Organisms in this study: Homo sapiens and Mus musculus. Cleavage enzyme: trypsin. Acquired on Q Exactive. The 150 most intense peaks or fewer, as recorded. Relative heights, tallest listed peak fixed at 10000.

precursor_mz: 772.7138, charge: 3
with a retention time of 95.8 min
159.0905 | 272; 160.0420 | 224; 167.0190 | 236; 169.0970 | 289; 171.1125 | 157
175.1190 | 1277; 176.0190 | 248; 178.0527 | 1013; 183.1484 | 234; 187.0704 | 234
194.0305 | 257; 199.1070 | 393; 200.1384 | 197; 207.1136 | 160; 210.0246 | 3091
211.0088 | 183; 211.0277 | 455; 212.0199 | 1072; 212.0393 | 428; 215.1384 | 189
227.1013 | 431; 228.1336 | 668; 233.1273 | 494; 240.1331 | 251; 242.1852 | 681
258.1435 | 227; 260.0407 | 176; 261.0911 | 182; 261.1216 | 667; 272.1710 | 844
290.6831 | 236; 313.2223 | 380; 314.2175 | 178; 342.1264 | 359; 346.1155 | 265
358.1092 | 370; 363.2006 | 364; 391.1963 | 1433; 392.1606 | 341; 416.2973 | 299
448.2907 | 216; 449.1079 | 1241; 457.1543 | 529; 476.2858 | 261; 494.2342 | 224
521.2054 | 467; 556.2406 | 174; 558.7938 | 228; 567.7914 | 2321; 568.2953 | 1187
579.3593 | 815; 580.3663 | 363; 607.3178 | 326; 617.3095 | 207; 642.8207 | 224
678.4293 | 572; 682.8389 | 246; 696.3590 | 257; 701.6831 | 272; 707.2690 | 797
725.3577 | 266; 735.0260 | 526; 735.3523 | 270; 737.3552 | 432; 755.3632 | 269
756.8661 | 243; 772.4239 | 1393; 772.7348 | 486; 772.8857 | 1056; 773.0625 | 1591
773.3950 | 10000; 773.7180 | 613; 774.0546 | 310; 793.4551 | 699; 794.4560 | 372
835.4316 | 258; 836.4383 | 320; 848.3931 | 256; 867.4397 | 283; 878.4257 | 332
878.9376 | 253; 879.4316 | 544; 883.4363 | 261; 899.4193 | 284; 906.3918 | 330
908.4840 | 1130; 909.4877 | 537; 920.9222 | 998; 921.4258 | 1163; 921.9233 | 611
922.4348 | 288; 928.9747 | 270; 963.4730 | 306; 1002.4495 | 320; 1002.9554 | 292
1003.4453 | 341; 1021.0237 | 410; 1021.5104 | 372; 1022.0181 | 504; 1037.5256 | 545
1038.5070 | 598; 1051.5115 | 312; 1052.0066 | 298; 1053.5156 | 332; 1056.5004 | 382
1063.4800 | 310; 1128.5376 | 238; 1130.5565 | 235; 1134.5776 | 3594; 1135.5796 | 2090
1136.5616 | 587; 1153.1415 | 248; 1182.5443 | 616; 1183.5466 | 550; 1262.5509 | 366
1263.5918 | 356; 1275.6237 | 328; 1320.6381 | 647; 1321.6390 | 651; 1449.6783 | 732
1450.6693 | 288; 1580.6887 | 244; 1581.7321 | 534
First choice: IKAYPYMEGEPEDDVYLKR [0.99]
Molecular formula: C105H158N24O33S
Mass error: +2.2 ppm
Intensity explained: 37%
Bonds covered: 14 of 18
Peak annotations:
1134.5776: y9
567.7914: y9^2+
1135.5796: y9 isotope
175.1190: y1
568.2953: y9^2+ isotope
921.4258: y15^2+ isotope
908.4840: y7
920.9222: y15^2+
579.3593: y4
707.2690: PYMEGE internal
1449.6783: y12
793.4551: y6
242.1852: b2
1321.6390: y11 isotope
1320.6381: y11
1182.5443: b10
921.9233: y15^2+ 2nd isotope
678.4293: y5
1183.5466: b10 isotope
1037.5256: y8
909.4877: y7 isotope
457.1543: PEDD internal
521.2054: PYME internal
313.2223: b3
794.4560: y6 isotope
363.2006: KAY internal
580.3663: y4 isotope
342.1264: PED internal
392.1606: PYM internal
1053.5156: b9
1002.4495: y16^2+
416.2973: y3
1002.9554: y16^2+ isotope
1450.6693: y12 isotope
867.4397: b7
476.2858: b4
448.2907: a4
200.1384: y3-NH3^2+